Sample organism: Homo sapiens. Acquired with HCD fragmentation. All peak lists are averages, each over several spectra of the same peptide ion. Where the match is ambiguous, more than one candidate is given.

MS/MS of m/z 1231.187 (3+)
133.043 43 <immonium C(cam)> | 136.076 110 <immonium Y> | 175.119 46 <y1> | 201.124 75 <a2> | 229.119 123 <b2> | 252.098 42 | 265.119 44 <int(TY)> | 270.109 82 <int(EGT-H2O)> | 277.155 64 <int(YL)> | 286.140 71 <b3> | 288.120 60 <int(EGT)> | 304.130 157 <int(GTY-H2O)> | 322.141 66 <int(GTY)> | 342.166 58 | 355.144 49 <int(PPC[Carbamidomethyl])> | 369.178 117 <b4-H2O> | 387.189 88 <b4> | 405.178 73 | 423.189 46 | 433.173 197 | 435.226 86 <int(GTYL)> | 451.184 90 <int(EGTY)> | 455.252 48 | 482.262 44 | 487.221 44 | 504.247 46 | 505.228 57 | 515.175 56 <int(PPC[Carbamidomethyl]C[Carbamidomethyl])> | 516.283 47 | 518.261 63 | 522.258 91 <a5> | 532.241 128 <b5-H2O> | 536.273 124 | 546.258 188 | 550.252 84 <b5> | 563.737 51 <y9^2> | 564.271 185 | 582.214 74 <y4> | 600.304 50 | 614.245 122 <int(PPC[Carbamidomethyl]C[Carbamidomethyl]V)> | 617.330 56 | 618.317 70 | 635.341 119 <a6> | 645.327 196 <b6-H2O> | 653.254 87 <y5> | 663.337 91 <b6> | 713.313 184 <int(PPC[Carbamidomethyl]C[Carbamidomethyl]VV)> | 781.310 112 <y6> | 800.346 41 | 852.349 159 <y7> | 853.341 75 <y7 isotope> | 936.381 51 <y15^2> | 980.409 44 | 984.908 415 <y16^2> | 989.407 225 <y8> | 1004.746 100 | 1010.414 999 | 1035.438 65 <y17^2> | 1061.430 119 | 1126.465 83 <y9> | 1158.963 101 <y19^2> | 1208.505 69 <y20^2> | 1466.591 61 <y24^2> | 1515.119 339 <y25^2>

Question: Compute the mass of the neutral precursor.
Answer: Neutral mass: 3690.539 Da; formula: (m/z − 1.00728) × 3.

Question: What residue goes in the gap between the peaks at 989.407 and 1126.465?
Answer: A gap of 137.058 fits histidine (H), residue mass 137.059.

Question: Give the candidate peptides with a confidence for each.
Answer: VEGTYLPPC[Carbamidomethyl]C[Carbamidomethyl]VVSC[Carbamidomethyl]TPPSC[Carbamidomethyl]C[Carbamidomethyl]QLHHAQASC[Carbamidomethyl]C[Carbamidomethyl]R (99%)

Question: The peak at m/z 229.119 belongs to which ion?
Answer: The peak at m/z 229.119 is assigned to b2, which represents the first 2 residues (VE), charge 1+.

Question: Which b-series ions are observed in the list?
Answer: b2, b3, b4, b5 and b6.

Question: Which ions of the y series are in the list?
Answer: y1, y4, y5, y6, y7, y8, y9, y15, y16, y17, y19, y20, y24 and y25.